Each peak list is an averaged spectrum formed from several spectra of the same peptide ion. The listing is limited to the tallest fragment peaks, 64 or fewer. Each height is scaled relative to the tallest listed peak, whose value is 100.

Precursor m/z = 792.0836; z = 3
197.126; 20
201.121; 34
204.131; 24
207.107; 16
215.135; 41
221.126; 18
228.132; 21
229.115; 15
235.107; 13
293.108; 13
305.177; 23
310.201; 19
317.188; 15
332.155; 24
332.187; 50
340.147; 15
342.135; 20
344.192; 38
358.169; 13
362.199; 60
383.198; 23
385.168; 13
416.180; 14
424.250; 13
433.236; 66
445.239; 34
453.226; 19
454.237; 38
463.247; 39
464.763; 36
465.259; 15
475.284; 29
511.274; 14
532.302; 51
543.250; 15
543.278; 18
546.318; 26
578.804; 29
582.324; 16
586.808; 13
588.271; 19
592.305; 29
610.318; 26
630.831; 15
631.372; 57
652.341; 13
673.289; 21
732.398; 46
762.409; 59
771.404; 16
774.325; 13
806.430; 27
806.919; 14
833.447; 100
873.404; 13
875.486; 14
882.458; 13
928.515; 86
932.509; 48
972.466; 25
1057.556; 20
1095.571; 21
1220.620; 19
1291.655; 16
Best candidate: ITFTFPVIN[Deamidated]SSAYVAMVVTGAGK
Assignment confidence: 0.99
Other contenders: none found
Formula: C110H172N24O32S
Calculated monoisotopic mass: 2373.2290 Da
Order not fixed by the main ion series: I1-T2, P6-V7, I8-A12, G20-A21, G22-K23
Annotated peaks: b2-H2O at 197.126; int. VT at 201.121; y2 at 204.131; int. AY-CO at 207.107; b2 at 215.135; int. IN[Deamidated] at 229.115; int. AY at 235.107; y4 at 332.187; b3-H2O at 344.192; b3 at 362.199; y5 at 433.236; b4-H2O at 445.239; b4 at 463.247; y6 at 532.302; a5 at 582.324; b5-H2O at 592.305; b5 at 610.318; y7 at 631.372; y8 at 762.409; b7 at 806.430; y9 at 833.447; y10 at 932.509; y11 at 1095.571

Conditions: Organism(s): Zea mays. Fragmentation method: CID.